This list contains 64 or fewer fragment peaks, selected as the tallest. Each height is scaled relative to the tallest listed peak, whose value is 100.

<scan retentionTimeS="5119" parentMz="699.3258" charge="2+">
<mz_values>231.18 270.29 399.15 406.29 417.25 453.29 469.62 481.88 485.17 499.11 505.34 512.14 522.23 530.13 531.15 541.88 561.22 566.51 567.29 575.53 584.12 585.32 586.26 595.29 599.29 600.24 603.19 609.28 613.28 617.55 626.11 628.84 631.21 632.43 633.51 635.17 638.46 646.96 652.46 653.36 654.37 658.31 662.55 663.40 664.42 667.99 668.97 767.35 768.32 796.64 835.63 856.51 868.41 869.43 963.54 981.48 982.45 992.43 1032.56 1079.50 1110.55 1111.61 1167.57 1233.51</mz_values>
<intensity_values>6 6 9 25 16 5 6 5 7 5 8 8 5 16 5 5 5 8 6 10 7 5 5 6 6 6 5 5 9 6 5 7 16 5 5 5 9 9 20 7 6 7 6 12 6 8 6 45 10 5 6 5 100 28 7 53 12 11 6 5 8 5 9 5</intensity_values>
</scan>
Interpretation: DDGELTDFVSTAK
Est. probability: 0.99
Mods: none
Formula: C59H92N14O25
Precursor error: +0.9 ppm
Intensity explained: 65%
Bond coverage: 9 of 12
Measured neutral mass: 1396.637 Da
Residues the ladder does not order: T11-K13
What each peak is: {"406.29": "y4", "505.34": "y5", "652.46": "y6", "767.35": "y7", "868.41": "y8", "981.48": "y9", "1110.55": "y10", "1167.57": "y11", "231.18": "b2", "417.25": "b4", "530.13": "b5", "631.21": "b6", "992.43": "b9", "1079.50": "b10", "963.54": "y9-18", "399.15": "b4-18", "512.14": "b5-18", "613.28": "b6-18", "1233.51": "b12-18", "531.15": "b5 isotope", "653.36": "y6 isotope", "768.32": "y7 isotope", "869.43": "y8 isotope", "982.45": "y9 isotope", "1111.61": "y10 isotope"}

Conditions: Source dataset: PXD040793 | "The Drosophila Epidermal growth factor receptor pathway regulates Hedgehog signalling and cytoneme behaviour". Organism of origin: Drosophila melanogaster. Conditions of this sample: material: whole larvae; genotype: act-Gal4, Gal80ts > UAS-Ihog-RFP; treatment: RFP-Trap pull-down of Ihog-RFP; time: 18 h transgene expression; extract: RFP-Trap immunoprecipitate. The sample was digested using trypsin. Fragmentation: CID; instrument: LTQ Orbitrap Velos. Fragment tolerance: 0.5 m/z.